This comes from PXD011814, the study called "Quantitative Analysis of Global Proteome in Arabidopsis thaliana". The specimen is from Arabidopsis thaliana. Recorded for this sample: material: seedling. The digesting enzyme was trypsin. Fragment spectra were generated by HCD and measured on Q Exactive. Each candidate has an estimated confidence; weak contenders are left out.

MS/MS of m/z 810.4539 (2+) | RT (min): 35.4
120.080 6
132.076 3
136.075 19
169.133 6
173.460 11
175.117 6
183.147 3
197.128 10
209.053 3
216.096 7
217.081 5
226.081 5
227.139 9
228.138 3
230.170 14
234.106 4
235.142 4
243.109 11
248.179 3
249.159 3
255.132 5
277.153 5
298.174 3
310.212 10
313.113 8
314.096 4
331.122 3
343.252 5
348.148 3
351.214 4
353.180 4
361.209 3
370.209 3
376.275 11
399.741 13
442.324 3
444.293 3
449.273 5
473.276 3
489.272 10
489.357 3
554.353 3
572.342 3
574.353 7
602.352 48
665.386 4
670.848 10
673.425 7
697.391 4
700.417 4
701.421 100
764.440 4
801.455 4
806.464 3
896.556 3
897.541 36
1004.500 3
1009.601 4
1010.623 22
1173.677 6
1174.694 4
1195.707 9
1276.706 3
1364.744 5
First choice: (tmt)-MAGLVPVLYVNQS
Reliability: very high, 99%
Mods: a TMT 6/10/11-plex tag on the N-terminus
Monoisotopic mass: 1618.8956 Da
Error: -1.4 ppm
Intensity explained: 65%
Bonds covered: 9 of 12
Measured neutral mass: 1618.893 Da
Stretches of unproven order: A2-G3, P6-V7, Q12-S13
Fragment assignments: imm(Y) 136.075; int VP-CO 169.133; int VP 197.128; y2-H2O 216.096; y2-NH3 217.081; cleaved tag 230.170; y2 234.106; int NQ 243.109; int LY-CO 249.159; int LY 277.153; int LVP 310.212; y3-NH3 331.122; y3 348.148; b1 361.209; int PVLY 473.276; b3 489.272; int PVLYV 572.342; a4 574.353; b4 602.352; a5 673.425; b5 701.421; precursor-H2O++ 801.455; b7 897.541; b8 1010.623; b9 1173.677